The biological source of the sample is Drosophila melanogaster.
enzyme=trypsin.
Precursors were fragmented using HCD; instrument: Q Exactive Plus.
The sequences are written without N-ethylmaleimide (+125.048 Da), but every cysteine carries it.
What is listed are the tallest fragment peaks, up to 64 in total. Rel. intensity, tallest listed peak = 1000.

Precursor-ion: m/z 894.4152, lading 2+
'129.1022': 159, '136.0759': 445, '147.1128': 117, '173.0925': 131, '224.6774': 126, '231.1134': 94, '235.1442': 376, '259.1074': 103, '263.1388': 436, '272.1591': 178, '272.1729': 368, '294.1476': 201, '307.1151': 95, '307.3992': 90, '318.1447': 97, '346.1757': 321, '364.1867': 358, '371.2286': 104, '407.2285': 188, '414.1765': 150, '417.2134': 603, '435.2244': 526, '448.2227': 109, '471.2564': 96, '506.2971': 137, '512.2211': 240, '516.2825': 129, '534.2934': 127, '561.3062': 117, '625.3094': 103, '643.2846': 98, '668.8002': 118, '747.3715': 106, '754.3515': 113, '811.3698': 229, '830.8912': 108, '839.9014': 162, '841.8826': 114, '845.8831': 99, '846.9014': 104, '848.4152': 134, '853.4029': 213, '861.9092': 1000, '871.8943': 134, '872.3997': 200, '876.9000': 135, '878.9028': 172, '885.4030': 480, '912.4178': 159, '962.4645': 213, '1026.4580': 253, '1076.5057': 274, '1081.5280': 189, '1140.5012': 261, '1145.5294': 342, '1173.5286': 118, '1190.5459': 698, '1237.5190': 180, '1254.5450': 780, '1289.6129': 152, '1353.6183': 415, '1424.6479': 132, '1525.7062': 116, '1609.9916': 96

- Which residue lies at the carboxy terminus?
  Lysine [K].

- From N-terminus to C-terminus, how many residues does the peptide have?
  16 amino acid residues.

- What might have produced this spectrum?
  VYTAVNNNTGELM(ox)AM(ox)K
Reliability: 99%

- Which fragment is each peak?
  y1 (147.1128), y2 (294.1476), y4 (512.2211), y5 (625.3094), y6 (754.3515), y7 (811.3698), y8 (912.4178), y9 (1026.4580), y10 (1140.5012), y11 (1254.5450), y12 (1353.6183), y13 (1424.6479), y14 (1525.7062), b2 (263.1388), b3 (364.1867), b4 (435.2244), b5 (534.2934), y1-H2O (129.1022), y4-CH4SO (448.2227), y5-CH4SO (561.3062), y7-CH4SO (747.3715), y8-CH4SO (848.4152), y9-CH4SO (962.4645), y10-CH4SO (1076.5057), y11-CH4SO (1190.5459), y11-NH3 (1237.5190), y12-CH4SO (1289.6129), y12-NH3++ (668.8002), b3-H2O (346.1757), b4-H2O (417.2134), b5-H2O (516.2825), b11-H2O (1145.5294), a2 (235.1442), a4 (407.2285), a5 (506.2971), internal-TA (173.0925), internal-TAV (272.1591), immonium Y (136.0759)

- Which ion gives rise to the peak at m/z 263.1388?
  Ion: b2. m/z: 263.1388. Corresponds to the first 2 residues (VY), charge 1+.

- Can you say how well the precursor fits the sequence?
  From the calculated m/z, 894.4188, an error of -4.0 ppm follows.

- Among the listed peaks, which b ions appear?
  b2, b3, b4 and b5.

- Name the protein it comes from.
  Mitogen-activated protein kinase kinase kinase 4 (Mekk1, Q95YH7), residues 1296 to 1311.